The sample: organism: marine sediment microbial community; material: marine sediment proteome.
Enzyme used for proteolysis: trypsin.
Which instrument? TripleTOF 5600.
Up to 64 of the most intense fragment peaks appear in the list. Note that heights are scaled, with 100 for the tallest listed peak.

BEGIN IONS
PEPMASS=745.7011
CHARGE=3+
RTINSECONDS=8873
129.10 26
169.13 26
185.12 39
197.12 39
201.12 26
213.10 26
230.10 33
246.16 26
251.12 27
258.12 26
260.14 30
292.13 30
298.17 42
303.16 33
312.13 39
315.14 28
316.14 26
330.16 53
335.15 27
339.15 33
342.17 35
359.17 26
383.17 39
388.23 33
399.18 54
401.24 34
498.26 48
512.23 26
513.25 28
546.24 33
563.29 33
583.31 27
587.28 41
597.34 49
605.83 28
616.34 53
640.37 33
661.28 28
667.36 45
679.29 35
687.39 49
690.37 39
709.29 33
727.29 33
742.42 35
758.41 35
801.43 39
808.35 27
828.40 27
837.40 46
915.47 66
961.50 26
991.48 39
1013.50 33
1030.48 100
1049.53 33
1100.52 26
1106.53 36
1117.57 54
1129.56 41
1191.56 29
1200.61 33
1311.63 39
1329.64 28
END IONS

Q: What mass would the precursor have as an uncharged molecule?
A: 2234.081 Da = 3 × (m/z − 1.00728).

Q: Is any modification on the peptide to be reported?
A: No, there is none to report.

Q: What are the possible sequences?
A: TDLVSVYQEAVDNNADLAAAR 99%

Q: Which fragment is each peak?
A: y2 (246.16), y4 (388.23), y6 (616.34), y7 (687.39), y8 (801.43), y9 (915.47), y10 (1030.48), y11 (1129.56), y12 (1200.61), y13 (1329.64), b3 (330.16), b10 (1106.53), y13-H2O (1311.63), b5-H2O (498.26), b6-H2O (597.34)

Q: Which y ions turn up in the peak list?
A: y2, y4, y6, y7, y8, y9, y10, y11, y12 and y13.

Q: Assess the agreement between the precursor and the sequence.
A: The error is 0.0 ppm relative to the theoretical m/z of 745.7011.

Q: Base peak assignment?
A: m/z 1030.48: y10, the last 10 residues (DNNADLAAAR), charge 1+.

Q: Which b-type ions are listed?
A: b3 and b10.